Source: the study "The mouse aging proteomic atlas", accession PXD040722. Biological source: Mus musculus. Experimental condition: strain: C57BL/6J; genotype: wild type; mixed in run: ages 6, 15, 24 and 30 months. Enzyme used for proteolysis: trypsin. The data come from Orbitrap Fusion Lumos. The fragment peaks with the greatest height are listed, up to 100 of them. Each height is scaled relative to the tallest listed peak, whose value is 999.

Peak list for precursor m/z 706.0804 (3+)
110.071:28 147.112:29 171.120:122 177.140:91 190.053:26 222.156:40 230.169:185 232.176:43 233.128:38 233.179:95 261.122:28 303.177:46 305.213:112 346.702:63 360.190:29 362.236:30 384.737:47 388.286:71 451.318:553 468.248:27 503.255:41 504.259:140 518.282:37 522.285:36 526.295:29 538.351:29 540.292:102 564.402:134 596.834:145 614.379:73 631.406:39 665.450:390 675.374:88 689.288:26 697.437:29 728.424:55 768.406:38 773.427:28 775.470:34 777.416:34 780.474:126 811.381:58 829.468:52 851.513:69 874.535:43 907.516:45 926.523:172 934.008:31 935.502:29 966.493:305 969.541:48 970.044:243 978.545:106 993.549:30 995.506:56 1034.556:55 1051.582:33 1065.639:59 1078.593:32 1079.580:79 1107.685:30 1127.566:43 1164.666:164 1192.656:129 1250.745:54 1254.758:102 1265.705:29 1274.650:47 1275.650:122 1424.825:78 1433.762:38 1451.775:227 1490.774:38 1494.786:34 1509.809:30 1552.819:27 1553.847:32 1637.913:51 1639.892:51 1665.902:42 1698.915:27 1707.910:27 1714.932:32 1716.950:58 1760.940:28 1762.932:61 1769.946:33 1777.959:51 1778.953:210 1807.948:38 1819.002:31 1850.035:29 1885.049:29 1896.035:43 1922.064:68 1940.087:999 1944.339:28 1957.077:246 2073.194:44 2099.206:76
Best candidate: no reliable match
Observed mass: 2115.219 Da